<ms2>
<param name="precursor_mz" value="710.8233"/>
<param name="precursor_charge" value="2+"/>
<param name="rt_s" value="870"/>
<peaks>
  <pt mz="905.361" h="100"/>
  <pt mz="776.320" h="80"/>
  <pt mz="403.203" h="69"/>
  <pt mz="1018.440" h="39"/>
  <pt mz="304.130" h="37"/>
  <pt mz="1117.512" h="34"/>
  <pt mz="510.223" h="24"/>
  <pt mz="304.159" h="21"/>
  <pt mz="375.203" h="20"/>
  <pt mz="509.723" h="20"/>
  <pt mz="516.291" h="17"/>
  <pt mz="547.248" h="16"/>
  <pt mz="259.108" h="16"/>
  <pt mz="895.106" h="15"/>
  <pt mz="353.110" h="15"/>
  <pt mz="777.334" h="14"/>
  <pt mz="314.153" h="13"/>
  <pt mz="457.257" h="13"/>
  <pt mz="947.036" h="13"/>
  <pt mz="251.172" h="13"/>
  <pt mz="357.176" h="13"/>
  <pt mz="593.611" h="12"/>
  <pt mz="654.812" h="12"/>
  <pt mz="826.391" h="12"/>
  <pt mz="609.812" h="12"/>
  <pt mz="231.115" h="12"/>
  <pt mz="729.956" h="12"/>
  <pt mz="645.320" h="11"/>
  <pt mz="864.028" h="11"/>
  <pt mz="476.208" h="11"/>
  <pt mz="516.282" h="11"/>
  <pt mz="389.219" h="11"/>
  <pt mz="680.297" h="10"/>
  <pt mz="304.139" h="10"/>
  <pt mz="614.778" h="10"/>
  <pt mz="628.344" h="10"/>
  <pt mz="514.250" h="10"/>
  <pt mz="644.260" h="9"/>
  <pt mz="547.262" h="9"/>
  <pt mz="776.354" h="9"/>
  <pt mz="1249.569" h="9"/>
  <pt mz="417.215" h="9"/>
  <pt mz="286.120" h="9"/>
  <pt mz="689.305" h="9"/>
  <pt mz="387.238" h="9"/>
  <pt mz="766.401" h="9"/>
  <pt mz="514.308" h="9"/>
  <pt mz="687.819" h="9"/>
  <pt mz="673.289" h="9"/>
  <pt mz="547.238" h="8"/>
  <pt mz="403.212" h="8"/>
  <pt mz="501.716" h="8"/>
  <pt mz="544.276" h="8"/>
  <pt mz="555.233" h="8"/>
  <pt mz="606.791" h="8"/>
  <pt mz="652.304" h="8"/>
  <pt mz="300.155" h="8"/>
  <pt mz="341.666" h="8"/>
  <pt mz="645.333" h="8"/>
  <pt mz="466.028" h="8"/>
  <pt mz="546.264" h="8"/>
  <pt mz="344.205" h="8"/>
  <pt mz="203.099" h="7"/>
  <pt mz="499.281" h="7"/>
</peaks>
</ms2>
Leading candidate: TAMVIENDAGDER (high, 99%)
Chemical formula: C56H93N17O24S
Theoretical neutral mass: 1419.6300 Da
Explained intensity: 53%
From protein: Inter-alpha-trypsin inhibitor heavy chain H2 (Itih2, Q61703)
Residues: 626-638
Organism: Mus musculus
Measured neutral mass: 1419.632 Da
Stretches of unproven order: T1-M3, N7-D8, G10-D11, E12-R13
Peak annotations: 304.159 is y2 +ER; 476.208 is y4 +GD; 547.248 is y5 +A; 776.320 is y7 +ND; 905.361 is y8 +E; 1018.440 is y9 +I; 509.723 is y9 2+; 1117.512 is y10 +V; 304.130 is b3 +TAM; 403.203 is b4 +V; 516.282 is b5 +I; 645.333 is b6 +E; 644.260 is y6-H2O; 286.120 is b3-H2O; 375.203 is a4; 231.115 is MV internal; 357.176 is IEN internal; 510.223 is y9 2+ M+1

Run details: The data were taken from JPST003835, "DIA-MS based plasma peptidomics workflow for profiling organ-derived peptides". Sample organism: Mus musculus. Sample conditions: material: plasma; extract: endogenous peptide extract. Note that the peptides were measured with no protease digestion. What were the spectra measured on? timsTOF HT.